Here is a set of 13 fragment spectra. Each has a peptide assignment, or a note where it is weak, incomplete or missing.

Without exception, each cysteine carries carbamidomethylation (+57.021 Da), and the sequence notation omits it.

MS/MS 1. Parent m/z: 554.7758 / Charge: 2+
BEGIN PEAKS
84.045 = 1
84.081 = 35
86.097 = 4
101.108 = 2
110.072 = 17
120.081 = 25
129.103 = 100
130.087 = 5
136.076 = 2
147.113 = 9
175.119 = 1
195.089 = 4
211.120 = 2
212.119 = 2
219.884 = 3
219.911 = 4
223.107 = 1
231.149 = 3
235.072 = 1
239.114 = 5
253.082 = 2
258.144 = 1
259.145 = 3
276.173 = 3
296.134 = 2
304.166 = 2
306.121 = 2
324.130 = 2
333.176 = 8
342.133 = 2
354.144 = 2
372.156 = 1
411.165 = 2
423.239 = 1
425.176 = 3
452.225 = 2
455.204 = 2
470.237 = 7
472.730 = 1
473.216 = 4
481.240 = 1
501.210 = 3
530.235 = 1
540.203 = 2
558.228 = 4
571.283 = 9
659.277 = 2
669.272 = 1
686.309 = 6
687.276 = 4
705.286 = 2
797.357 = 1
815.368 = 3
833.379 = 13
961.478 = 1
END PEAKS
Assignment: FKFDTHGEK, 99%
What each peak is: 147.11: y1, 333.18: y3, 470.24: y4, 571.28: y5, 686.31: y6, 961.48: y8, 481.24: y8++, 276.17: b2, 423.24: b3, 129.10: y1-H2O, 130.09: y1-NH3, 258.14: y2-H2O, 452.23: y4-H2O, 472.73: y8-NH3++, 259.15: b2-NH3, 296.13: internal THG, 306.12: internal HGE-H2O, 324.13: internal HGE, 411.17: internal DTHG, 425.18: internal THGE, 501.21: internal FDTH, 84.05: immonium E-H2O, 84.08: immonium K-NH3, 101.11: immonium K, 110.07: immonium H, 120.08: immonium F

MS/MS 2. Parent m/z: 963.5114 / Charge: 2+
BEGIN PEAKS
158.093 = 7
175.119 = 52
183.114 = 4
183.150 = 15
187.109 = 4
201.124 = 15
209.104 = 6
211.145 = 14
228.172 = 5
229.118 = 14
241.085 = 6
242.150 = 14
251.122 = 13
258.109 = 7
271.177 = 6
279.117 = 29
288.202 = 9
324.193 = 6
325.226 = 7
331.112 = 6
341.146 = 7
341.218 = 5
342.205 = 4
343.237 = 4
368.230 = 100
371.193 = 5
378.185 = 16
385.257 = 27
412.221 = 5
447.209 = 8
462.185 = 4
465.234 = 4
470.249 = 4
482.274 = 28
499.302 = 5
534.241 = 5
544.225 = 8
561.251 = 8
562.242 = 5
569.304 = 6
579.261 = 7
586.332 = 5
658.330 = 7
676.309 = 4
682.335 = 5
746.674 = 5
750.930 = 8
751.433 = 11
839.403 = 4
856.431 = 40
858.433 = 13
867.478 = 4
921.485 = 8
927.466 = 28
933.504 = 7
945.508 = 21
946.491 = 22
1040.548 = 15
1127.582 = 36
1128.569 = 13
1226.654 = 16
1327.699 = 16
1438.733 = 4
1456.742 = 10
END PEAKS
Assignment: EVLQETVSLAPTSTHASR, 90%
What each peak is: 175.12: y1, 470.25: y4, 658.33: y6, 856.43: y8, 927.47: y9, 1040.55: y10, 1127.58: y11, 1226.65: y12, 1327.70: y13, 229.12: b2, 342.21: b3, 1456.74: b14, 158.09: y1-NH3, 839.40: y8-NH3, 324.19: b3-H2O, 682.34: b6-H2O, 1438.73: b14-H2O, 201.12: a2, 341.22: internal VLQ, 371.19: internal LQE

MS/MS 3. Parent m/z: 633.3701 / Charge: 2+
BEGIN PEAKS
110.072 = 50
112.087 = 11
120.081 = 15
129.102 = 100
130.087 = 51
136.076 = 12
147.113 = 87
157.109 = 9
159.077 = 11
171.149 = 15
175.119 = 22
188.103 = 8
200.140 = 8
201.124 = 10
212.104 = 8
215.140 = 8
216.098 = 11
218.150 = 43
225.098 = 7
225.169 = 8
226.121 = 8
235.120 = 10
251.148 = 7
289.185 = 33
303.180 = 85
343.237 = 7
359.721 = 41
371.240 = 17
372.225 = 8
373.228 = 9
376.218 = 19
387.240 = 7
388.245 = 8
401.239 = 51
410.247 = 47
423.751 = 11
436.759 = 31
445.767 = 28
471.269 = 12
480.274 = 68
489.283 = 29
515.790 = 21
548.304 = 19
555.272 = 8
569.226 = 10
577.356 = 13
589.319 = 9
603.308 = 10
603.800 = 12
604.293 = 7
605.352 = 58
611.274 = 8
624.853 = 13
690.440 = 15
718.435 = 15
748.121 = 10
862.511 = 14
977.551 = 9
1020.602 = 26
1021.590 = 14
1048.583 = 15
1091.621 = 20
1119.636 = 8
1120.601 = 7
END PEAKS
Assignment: RITPHLTASAAK, 99%
What each peak is: 147.11: y1, 218.15: y2, 289.19: y3, 376.22: y4, 548.30: y6, 371.24: b3, 605.35: b5, 718.44: b6, 359.72: b6++, 410.25: b7++, 445.77: b8++, 977.55: b9, 489.28: b9++, 1048.58: b10, 1119.64: b11, 129.10: y1-H2O, 130.09: y1-NH3, 200.14: y2-H2O, 201.12: y2-NH3, 1091.62: y11-H2O, 401.24: b7-H2O++, 436.76: b8-H2O++, 480.27: b9-H2O++, 515.79: b10-H2O++, 577.36: a5, 690.44: a6, 1020.60: a10, 624.85: parent-NH3++, 159.08: internal AS, 215.14: internal IT, 235.12: internal PH, 251.15: internal HL, 110.07: immonium H, 112.09: immonium R-NH3

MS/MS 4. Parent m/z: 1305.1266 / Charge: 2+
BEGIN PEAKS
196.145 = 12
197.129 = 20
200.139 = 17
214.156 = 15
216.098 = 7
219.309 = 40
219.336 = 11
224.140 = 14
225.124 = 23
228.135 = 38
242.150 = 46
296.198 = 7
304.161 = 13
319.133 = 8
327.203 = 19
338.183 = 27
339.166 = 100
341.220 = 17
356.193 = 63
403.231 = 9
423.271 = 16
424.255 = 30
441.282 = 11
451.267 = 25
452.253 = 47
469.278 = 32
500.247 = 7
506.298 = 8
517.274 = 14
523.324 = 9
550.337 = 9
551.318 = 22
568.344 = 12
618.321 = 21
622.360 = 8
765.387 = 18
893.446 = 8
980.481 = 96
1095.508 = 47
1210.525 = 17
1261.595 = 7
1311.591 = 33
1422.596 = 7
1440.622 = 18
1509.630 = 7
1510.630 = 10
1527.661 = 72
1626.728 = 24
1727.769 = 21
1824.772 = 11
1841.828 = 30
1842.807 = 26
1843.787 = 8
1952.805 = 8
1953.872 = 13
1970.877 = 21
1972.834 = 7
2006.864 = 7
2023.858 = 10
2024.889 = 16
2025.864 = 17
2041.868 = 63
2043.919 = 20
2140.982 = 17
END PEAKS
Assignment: QLNLVAENTVSETDDSQFTNVER, 99%
What each peak is: 304.16: y2, 403.23: y3, 517.27: y4, 618.32: y5, 765.39: y6, 893.45: y7, 980.48: y8, 1095.51: y9, 1210.53: y10, 1311.59: y11, 1440.62: y12, 1527.66: y13, 1626.73: y14, 1727.77: y15, 1841.83: y16, 1970.88: y17, 2041.87: y18, 2140.98: y19, 242.15: b2, 356.19: b3, 469.28: b4, 568.34: b5, 500.25: y4-NH3, 1422.60: y12-H2O, 1509.63: y13-H2O, 1510.63: y13-NH3, 1824.77: y16-NH3, 2023.86: y18-H2O, 2024.89: y18-NH3, 224.14: b2-H2O, 225.12: b2-NH3, 338.18: b3-H2O, 339.17: b3-NH3, 451.27: b4-H2O, 452.25: b4-NH3, 550.34: b5-H2O, 551.32: b5-NH3, 622.36: b6-NH3, 214.16: a2, 441.28: a4, 200.14: internal LN-CO, 216.10: internal NT, 228.14: internal LN, 327.20: internal NLV, 341.22: internal LNL

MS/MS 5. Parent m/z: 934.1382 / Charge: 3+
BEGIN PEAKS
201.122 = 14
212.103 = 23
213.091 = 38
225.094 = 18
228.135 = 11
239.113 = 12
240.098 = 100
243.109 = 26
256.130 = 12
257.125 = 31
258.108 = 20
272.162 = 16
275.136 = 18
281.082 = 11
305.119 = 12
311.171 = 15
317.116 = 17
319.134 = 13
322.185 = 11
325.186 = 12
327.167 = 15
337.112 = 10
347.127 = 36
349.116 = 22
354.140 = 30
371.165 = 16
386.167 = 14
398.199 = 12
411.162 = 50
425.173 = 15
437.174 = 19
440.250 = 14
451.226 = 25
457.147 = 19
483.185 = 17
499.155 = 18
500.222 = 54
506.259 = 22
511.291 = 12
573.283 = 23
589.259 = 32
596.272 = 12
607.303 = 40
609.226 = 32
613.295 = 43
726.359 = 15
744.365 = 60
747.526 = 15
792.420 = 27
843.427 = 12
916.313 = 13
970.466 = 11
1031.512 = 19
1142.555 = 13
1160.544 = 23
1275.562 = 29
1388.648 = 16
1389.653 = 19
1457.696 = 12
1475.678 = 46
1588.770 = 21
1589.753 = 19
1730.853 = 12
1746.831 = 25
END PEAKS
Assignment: [Acetyl]-SQQNILAASVSALSLDESTVHTGGASSK, 99%
What each peak is: 506.26: y6, 607.30: y7, 744.37: y8, 843.43: y9, 1031.51: y11, 1160.54: y12, 1275.56: y13, 1388.65: y14, 1475.68: y15, 1588.77: y16, 1746.83: y18, 258.11: b2, 386.17: b3, 613.30: b5, 726.36: y8-H2O, 1142.56: y12-H2O, 1457.70: y15-H2O, 240.10: b2-H2O, 483.19: b4-NH3, 596.27: b5-NH3, 272.16: internal SAL, 371.17: internal QQN, 1389.65: y14 iso1

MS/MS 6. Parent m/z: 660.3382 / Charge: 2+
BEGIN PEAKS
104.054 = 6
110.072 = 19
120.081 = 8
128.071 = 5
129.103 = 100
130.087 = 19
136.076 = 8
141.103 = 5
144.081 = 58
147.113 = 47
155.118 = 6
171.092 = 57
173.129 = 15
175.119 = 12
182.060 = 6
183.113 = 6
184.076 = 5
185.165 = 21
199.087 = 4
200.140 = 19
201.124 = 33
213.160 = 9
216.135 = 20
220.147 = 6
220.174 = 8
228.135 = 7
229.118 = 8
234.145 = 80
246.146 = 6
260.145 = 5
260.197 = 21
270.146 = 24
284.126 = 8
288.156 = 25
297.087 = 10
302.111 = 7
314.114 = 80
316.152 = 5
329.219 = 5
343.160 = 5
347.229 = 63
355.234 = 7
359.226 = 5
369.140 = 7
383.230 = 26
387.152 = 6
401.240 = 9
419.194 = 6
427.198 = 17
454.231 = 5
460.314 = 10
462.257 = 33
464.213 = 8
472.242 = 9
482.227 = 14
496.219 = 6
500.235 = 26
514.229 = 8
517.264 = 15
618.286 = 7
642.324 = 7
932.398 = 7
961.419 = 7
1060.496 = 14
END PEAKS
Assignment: LVAADSIEDMKK, 55%; alternatively KASETSDQNIVK, 10%; alternatively none of these, 35%
What each peak is (first sequence): 147.11: y1, 213.16: b2, 355.23: b4, 129.10: y1-H2O, 130.09: y1-NH3, 185.17: a2, 104.05: immonium M

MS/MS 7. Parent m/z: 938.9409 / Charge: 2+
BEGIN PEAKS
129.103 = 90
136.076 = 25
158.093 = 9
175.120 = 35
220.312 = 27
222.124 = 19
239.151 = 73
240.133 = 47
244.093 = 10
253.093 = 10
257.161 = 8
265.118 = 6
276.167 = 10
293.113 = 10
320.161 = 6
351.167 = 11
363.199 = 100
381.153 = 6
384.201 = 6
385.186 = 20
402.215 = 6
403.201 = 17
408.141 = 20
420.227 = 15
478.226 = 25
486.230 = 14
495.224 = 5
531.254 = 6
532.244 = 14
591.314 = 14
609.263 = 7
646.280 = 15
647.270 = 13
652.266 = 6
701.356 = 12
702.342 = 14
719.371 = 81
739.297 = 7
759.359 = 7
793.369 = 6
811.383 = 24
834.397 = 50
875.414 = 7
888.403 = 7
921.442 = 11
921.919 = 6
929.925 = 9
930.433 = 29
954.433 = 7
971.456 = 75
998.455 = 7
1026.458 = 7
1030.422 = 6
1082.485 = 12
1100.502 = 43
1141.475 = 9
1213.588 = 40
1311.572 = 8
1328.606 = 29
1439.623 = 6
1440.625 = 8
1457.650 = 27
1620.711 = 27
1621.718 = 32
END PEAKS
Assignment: QKYEDLEHDQLDSTR, 99%
What each peak is: 175.12: y1, 276.17: y2, 363.20: y3, 478.23: y4, 591.31: y5, 719.37: y6, 834.40: y7, 971.46: y8, 486.23: y8++, 1100.50: y9, 1213.59: y10, 1328.61: y11, 1457.65: y12, 1620.71: y13, 257.16: b2, 420.23: b3, 158.09: y1-NH3, 701.36: y6-H2O, 702.34: y6-NH3, 954.43: y8-NH3, 1082.49: y9-H2O, 1311.57: y11-NH3, 1439.62: y12-H2O, 1440.63: y12-NH3, 239.15: b2-H2O, 240.13: b2-NH3, 402.22: b3-H2O, 403.20: b3-NH3, 531.25: b4-H2O, 532.24: b4-NH3, 646.28: b5-H2O, 647.27: b5-NH3, 759.36: b6-H2O, 888.40: b7-H2O, 1026.46: b8-NH3, 1141.48: b9-NH3, 929.93: parent-H2O++, 930.43: parent-NH3++, 244.09: internal DQ, 253.09: internal HD, 265.12: internal YE-CO, 293.11: internal YE, 381.15: internal HDQ, 408.14: internal YED, 495.22: internal DLEH, 136.08: immonium Y, 1621.72: y13 iso1

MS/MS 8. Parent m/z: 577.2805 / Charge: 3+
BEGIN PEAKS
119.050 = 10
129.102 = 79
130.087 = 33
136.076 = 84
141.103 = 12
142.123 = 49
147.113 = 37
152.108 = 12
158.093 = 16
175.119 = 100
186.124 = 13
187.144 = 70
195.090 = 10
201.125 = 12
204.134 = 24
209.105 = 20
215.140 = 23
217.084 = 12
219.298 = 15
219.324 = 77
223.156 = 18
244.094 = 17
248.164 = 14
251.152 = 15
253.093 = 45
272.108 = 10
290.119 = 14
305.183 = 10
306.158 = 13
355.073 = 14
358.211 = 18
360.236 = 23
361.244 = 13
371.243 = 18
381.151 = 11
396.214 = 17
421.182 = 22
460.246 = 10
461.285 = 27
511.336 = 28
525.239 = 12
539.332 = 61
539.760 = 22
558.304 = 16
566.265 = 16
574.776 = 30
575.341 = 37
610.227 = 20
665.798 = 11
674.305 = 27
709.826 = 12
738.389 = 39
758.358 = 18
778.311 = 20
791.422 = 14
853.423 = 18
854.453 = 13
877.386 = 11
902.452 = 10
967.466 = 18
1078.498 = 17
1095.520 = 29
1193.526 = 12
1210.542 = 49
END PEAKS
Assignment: ITPAHDQNDYNTGKR, 99%
What each peak is: 175.12: y1, 152.11: y2++, 360.24: y3, 461.29: y4, 738.39: y6, 853.42: y7, 967.47: y8, 1095.52: y9, 1210.54: y10, 674.31: y11++, 709.83: y12++, 758.36: y13++, 215.14: b2, 158.09: y1-NH3, 558.30: y5-NH3, 1078.50: y9-NH3, 1193.53: y10-NH3, 665.80: y11-NH3++, 187.14: a2, 306.16: internal PAH, 381.15: internal HDQ, 421.18: internal PAHD, 136.08: immonium Y

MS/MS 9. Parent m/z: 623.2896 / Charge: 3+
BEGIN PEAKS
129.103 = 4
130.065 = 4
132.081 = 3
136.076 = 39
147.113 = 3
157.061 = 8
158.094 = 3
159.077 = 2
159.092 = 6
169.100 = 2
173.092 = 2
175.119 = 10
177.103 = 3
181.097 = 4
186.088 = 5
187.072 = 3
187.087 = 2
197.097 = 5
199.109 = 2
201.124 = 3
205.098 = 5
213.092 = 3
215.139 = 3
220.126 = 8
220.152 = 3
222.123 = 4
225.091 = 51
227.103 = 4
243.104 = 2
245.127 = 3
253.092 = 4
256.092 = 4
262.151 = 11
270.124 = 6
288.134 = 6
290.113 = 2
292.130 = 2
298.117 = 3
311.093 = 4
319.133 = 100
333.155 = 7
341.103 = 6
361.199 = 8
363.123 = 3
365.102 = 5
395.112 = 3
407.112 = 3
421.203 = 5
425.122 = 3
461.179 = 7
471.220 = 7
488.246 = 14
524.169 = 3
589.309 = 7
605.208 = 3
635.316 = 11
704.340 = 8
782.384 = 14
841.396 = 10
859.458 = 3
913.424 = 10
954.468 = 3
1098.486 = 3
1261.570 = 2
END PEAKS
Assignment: EWYQGSYIHDVEWR, 90%
What each peak is: 175.12: y1, 361.20: y2, 589.31: y4, 704.34: y5, 841.40: y6, 421.20: y6++, 158.09: y1-NH3, 298.12: b2-H2O, 461.18: b3-H2O, 288.13: a2, 136.08: immonium Y, 159.09: immonium W

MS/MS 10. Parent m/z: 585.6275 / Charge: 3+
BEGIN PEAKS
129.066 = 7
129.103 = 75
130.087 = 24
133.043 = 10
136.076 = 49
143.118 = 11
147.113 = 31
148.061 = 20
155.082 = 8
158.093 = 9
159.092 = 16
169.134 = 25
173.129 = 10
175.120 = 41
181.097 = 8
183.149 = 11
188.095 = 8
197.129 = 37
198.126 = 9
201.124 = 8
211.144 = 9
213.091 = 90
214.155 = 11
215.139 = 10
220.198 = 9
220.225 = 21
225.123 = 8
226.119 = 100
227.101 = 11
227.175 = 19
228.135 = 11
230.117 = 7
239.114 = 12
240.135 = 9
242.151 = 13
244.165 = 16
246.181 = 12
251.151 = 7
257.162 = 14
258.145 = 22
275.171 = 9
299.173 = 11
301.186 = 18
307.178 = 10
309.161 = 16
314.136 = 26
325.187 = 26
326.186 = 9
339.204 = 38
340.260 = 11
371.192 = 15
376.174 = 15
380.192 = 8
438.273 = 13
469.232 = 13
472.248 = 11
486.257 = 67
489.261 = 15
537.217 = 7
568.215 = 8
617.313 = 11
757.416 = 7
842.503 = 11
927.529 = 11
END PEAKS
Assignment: HTHIQYCELNAIQK, 90%
What each peak is: 147.11: y1, 275.17: y2, 239.11: b2, 376.17: b3, 489.26: b4, 617.31: b5, 309.16: b5++, 129.10: y1-H2O, 130.09: y1-NH3, 257.16: y2-H2O, 258.15: y2-NH3, 133.04: immonium C(cam), 136.08: immonium Y

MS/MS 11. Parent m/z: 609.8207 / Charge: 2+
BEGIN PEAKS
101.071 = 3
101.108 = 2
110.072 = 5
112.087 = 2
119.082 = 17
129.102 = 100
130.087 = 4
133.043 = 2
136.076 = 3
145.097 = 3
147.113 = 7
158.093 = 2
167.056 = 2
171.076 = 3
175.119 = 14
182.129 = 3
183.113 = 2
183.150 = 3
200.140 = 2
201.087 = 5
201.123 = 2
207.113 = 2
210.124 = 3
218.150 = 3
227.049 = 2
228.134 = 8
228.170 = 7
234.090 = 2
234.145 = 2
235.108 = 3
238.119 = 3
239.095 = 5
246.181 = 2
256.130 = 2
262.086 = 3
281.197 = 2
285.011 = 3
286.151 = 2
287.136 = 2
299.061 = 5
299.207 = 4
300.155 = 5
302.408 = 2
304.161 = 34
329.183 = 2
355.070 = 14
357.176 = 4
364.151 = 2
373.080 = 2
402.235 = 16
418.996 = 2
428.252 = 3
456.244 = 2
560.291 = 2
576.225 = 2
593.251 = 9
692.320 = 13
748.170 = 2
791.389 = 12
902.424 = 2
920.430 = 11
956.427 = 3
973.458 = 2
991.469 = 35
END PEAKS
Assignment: VKAEVVSSDER, 99%
What each peak is: 175.12: y1, 304.16: y2, 593.25: y5, 692.32: y6, 791.39: y7, 920.43: y8, 991.47: y9, 560.29: y10++, 228.17: b2, 299.21: b3, 428.25: b4, 158.09: y1-NH3, 286.15: y2-H2O, 287.14: y2-NH3, 576.23: y5-NH3, 902.42: y8-H2O, 973.46: y9-H2O, 281.20: b3-H2O, 300.16: internal AEV, 329.18: internal KAE, 101.11: immonium K, 112.09: immonium R-NH3

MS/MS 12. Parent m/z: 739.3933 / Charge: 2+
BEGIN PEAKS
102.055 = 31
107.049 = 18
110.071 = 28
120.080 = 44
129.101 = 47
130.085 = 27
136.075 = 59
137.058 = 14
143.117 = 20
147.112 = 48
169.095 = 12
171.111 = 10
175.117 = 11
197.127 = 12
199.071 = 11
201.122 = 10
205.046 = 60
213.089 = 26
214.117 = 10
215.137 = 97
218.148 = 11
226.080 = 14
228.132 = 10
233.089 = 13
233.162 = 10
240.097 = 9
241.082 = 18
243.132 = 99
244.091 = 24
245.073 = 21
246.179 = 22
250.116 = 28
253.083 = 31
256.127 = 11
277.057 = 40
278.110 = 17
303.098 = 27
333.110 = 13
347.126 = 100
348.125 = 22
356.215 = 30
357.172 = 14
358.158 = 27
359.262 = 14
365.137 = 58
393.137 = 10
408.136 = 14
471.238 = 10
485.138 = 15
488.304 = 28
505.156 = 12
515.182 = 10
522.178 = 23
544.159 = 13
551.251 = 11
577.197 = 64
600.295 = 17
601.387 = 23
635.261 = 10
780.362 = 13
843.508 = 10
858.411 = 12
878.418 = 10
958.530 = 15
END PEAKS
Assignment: IENYDEIIELVK, 99%
What each peak is: 147.11: y1, 246.18: y2, 359.26: y3, 488.30: y4, 601.39: y5, 843.51: y7, 958.53: y8, 243.13: b2, 357.17: b3, 635.26: b5, 129.10: y1-H2O, 130.09: y1-NH3, 215.14: a2, 356.22: internal EII, 358.16: internal DEI, 393.14: internal NYD, 408.14: internal YDE, 471.24: internal DEII, 522.18: internal ENYD, 102.06: immonium E, 136.08: immonium Y

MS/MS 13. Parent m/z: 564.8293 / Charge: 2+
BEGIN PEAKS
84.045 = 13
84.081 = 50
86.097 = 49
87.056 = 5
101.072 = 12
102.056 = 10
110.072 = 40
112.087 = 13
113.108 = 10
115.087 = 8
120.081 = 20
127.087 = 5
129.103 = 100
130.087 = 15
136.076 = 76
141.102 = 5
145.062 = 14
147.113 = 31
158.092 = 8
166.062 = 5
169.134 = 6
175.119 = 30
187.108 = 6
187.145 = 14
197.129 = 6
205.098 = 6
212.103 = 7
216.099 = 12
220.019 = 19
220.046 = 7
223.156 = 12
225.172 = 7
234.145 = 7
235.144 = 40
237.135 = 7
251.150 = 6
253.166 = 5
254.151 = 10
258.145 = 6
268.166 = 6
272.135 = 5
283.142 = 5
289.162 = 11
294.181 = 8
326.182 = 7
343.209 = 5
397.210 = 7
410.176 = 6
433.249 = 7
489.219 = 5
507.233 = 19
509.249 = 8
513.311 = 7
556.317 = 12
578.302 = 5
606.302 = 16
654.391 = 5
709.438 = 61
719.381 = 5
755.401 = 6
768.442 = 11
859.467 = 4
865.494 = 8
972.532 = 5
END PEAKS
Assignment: RLLLNTENR, 90%
What each peak is: 175.12: y1, 289.16: y2, 859.47: y7, 972.53: y8, 158.09: y1-NH3, 272.14: y2-NH3, 253.17: b2-NH3, 556.32: parent-NH3++, 84.05: immonium E-H2O, 86.10: immonium L/I, 87.06: immonium N, 102.06: immonium E, 112.09: immonium R-NH3

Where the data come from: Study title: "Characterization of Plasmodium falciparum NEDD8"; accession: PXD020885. The origin of the sample is Saccharomyces cerevisiae. The sample: strain: BY4741; material: anti-HA immunoprecipitate of cell lysate; genotype: rub1 deletion expressing HA-tagged P. falciparum NEDD8; treatment: anti-HA immunoprecipitation; medium: YPD; extract: in-gel tryptic digest. The protease here was trypsin. Instrument: Q Exactive HF (fragmentation by HCD).